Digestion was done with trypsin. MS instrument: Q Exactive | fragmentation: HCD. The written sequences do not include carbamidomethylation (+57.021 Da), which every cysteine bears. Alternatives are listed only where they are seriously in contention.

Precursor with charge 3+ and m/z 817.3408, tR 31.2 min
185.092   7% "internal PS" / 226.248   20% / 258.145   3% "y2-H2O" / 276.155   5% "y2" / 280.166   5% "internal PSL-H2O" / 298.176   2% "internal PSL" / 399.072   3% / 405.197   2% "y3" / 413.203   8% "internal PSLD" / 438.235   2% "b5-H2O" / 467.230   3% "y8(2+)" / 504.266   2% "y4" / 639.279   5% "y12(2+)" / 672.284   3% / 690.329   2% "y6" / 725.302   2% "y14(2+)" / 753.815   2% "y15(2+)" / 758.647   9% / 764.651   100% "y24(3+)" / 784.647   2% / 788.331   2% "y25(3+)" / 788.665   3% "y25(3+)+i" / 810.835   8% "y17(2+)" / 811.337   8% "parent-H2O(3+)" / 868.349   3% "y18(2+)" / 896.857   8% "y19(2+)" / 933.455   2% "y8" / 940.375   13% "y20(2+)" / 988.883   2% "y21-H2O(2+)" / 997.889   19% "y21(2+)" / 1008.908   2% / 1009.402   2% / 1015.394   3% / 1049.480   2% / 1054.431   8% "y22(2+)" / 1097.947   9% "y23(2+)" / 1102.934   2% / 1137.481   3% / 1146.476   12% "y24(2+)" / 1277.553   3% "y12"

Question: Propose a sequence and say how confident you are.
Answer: {"SAPSLDSGDGGGGDGGDDDKGEVEEK": 0.99}